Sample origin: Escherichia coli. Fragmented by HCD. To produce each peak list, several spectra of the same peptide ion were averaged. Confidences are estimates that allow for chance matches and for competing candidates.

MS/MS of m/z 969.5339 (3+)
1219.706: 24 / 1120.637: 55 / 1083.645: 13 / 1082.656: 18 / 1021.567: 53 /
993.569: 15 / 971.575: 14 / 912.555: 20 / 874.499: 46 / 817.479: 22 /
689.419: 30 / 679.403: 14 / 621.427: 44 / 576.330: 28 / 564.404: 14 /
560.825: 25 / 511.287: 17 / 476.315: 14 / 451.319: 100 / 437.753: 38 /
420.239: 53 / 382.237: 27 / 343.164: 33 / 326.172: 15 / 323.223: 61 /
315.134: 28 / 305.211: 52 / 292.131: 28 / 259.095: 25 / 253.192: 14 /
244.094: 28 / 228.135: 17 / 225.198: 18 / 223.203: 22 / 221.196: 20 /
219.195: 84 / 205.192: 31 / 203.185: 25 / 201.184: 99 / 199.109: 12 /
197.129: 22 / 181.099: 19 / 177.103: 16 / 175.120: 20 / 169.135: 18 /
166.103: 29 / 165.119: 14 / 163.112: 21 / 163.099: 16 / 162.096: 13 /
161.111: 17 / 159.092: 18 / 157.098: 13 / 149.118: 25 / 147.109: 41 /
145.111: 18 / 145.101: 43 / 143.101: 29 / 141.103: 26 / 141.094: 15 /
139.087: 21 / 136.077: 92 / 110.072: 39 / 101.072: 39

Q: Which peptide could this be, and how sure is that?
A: (itraq8)-N(deam)GVIQGFVVQDAYQIGYQGIK(itraq8)
Estimated confidence: 99%
Close rivals: none

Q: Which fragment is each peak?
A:
101.072 → immonium Q
136.077 → immonium Y
305.211 → whole tag
315.134 → internal-QDA
343.164 → internal-VQD
420.239 → b1
451.319 → y1
564.404 → y2
576.330 → b3
621.427 → y3
689.419 → b4
817.479 → b5
874.499 → b6
912.555 → y5
993.569 → a7
1021.567 → b7
1082.656 → y7
1083.645 → y7+i
1120.637 → b8
1219.706 → b9

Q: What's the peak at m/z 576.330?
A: Assignment for m/z 576.330: b3, i.e. the first 3 residues (NGV), charge 1+.

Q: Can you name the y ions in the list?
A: y1, y2, y3, y5 and y7.

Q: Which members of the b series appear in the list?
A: b1, b3, b4, b5, b6, b7, b8 and b9.